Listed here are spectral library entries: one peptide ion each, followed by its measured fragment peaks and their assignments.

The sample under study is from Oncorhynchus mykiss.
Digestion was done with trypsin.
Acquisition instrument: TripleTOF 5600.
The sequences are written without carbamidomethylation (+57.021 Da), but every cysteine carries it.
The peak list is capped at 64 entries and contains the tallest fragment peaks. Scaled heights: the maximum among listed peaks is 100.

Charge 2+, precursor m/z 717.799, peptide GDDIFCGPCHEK
201.124 25; 202.121 3; 203.064 3; 203.094 3; 216.093 6; 229.126 9; 230.124 3; 233.164 3; 244.100 4; 251.096 4;
258.141 8 "y2-H2O"; 275.120 7; 276.153 6 "y2"; 288.085 53 "b3"; 355.158 18 "y6-H2O^2"; 356.157 3; 358.161 12; 373.172 32 "a4"; 401.163 19 "b4"; 413.214 13 "y3";
424.186 8; 435.157 10; 472.200 6; 548.245 10 "b5"; 552.275 13; 573.237 9 "y4"; 574.252 12 "y9^2"; 581.213 13; 612.196 7; 670.295 25 "y5";
709.299 9 "y6-H2O"; 727.313 71 "y6"; 741.241 12; 759.307 6; 778.336 6; 779.320 6; 797.402 9; 860.326 6; 870.311 14 "y7-NH3"; 887.359 69 "y7";
888.339 36; 928.438 4; 943.400 6; 956.407 6; 965.411 4; 973.436 9; 982.428 7; 983.476 6; 1005.458 8; 1034.427 100 "y8";
1053.475 12; 1147.506 6 "y9"; 1157.544 7; 1159.383 3; 1159.452 3 "b10"; 1159.523 3; 1167.493 3; 1182.517 4; 1188.482 4; 1206.512 3;
1244.488 3; 1260.520 6; 1288.463 4 "b11"; 1306.492 4
Probability correct: 90%

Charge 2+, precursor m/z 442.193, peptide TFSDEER
221.130 40 "a2"; 225.136 5; 232.134 3; 239.112 3; 249.125 9 "b2"; 255.147 3; 267.110 3; 284.177 3; 284.641 3; 304.160 8 "y2";
362.175 6; 433.204 17 "y3"; 433.700 5; 548.226 6 "y4"; 618.345 5; 635.265 100 "y5"; 636.276 11; 638.265 5; 660.269 3; 672.321 3;
678.346 3; 692.328 3; 746.401 3; 747.365 3; 769.349 3; 770.389 3; 782.339 11 "y6"; 1035.530 2; 1085.662 2; 1107.579 2;
1113.618 2; 1130.588 2; 1178.480 2; 1226.697 2; 1244.528 2
Probability correct: 99%

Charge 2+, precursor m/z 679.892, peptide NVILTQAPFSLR
214.117 31 "b2"; 217.140 4; 221.110 3; 226.134 3; 227.171 5; 230.125 4; 233.090 3; 234.131 3; 235.139 3; 240.128 3;
281.148 4; 283.163 4; 301.138 4; 315.159 5; 325.189 4; 327.200 21 "b3"; 328.221 8 "internal ILT"; 352.136 5; 368.162 4; 383.229 4;
396.197 4; 435.218 4; 440.291 4 "b4"; 498.278 4; 508.255 4; 523.346 4; 602.309 5; 603.349 4; 614.315 4; 619.358 47 "y5";
620.381 6; 629.802 5; 651.323 5; 672.378 5 "y6-H2O"; 690.402 29 "y6"; 732.386 9; 740.421 4 "b7"; 763.895 9; 800.457 4 "y7-H2O"; 801.427 8 "y7-NH3";
818.460 34 "y7"; 845.407 5; 849.443 6; 869.456 21; 886.431 4; 919.500 79 "y8"; 920.479 6; 1014.579 7 "y9-H2O"; 1032.580 100 "y9"; 1033.551 13;
1033.622 7; 1039.567 13; 1064.501 4; 1127.687 4; 1145.663 38 "y10"; 1146.638 11; 1146.716 4; 1154.604 8; 1161.553 8; 1171.572 3;
1225.626 9; 1226.597 4; 1226.674 4; 1230.548 6
Probability correct: 99%

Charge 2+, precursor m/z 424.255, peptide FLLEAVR
233.163 21 "a2"; 261.155 9 "b2"; 274.186 1 "y2"; 314.172 3; 345.229 7 "y3"; 411.201 1; 456.257 1 "y4-H2O"; 474.262 22 "y4"; 585.492 1; 587.342 100 "y5";
588.355 3; 617.351 2; 700.434 9 "y6"; 715.359 2; 1171.748 2
Probability correct: 99%